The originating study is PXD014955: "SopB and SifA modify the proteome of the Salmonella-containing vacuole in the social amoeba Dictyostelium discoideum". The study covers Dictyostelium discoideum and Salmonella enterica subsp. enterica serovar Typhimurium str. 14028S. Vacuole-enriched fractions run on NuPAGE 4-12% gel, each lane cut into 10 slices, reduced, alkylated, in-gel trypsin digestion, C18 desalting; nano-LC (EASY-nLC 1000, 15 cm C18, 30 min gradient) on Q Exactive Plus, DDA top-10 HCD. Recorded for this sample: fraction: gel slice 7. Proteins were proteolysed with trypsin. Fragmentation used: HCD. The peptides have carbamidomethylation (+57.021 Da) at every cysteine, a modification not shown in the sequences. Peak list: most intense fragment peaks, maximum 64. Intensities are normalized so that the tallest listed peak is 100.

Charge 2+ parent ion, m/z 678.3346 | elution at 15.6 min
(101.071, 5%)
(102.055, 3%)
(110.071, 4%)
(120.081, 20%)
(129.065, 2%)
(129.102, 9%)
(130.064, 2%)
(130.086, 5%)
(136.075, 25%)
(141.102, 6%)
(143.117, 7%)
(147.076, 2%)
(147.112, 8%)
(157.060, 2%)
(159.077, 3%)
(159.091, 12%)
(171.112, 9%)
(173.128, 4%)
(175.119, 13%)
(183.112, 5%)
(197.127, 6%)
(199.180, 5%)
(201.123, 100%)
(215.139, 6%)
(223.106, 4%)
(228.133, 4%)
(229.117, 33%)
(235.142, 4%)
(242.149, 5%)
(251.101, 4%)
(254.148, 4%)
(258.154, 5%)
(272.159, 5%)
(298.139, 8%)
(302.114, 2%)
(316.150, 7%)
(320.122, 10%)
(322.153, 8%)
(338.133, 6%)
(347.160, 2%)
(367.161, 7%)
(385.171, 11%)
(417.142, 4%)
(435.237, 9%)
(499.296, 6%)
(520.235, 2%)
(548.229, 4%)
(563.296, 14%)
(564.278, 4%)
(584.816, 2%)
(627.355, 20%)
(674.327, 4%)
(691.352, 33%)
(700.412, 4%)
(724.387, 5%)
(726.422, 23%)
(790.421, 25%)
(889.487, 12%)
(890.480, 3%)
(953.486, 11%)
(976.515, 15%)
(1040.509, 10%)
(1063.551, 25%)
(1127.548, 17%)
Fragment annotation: {"101.071": "Imm-Q", "136.075": "Imm-Y", "175.119": "y1", "201.123": "a2", "223.106": "SY-CO internal", "228.133": "VQ internal", "229.117": "b2", "242.149": "QI internal", "251.101": "SY internal", "258.154": "y2-CH4SO", "298.139": "b3-H2O", "316.150": "b3", "320.122": "SSY-H2O internal", "322.153": "y2", "338.133": "SSY internal", "385.171": "b4-H2O", "435.237": "y3", "499.296": "y4-CH4SO", "548.229": "b5-H2O", "563.296": "y4", "564.278": "y9 2+", "627.355": "y5-CH4SO", "674.327": "y5-NH3", "691.352": "y5", "726.422": "y6-CH4SO", "790.421": "y6", "889.487": "y7-CH4SO", "953.486": "y7", "976.515": "y8-CH4SO", "1040.509": "y8", "1063.551": "y9-CH4SO", "1127.548": "y9"}
Best hit: DISSYVQQIM[+15.9949]R [confident]
Modified residues: oxidation on M10
Chemical formula: C57H94N16O20S
Calculated mass: 1354.6551 Da
Share of listed intensity explained: 75%
From protein: Actin-related protein 3 (arpC, P42528)
Protein's organism: Dictyostelium discoideum
Order taken from the database: D1-I2